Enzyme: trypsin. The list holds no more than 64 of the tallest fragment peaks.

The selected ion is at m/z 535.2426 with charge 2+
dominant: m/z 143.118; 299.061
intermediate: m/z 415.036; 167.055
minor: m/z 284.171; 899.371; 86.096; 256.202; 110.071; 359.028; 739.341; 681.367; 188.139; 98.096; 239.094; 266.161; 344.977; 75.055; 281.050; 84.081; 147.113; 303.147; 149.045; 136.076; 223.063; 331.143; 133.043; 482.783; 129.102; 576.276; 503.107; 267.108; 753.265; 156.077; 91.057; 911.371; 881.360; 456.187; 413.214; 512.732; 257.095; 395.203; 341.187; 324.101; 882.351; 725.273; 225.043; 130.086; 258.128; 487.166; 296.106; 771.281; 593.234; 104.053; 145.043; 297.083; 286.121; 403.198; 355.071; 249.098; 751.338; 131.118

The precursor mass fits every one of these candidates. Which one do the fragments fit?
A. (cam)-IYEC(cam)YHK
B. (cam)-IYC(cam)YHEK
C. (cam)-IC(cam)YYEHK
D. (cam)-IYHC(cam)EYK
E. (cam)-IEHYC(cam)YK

Choice C ((cam)-IC(cam)YYEHK). Matched b and y ion counts: 3 for A, 4 for B, 7 for C, 2 for D and 2 for E.

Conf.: probable, 90%
Peak assignments: 147.113 (y1), 284.171 (y2), 413.214 (y3), 576.276 (y4), 739.341 (y5), 899.371 (y6), 331.143 (b2), 129.102 (y1-H2O), 130.086 (y1-NH3), 266.161 (y2-H2O), 395.203 (y3-H2O), 881.360 (y6-H2O), 882.351 (y6-NH3), 143.118 (a1), 303.147 (a2), 487.166 (internal-C(cam)YY), 593.234 (internal-YYEH), 84.081 (imm(K-NH3)), 86.096 (imm(L/I)), 110.071 (imm(H)), 133.043 (imm(C(cam))), 136.076 (imm(Y))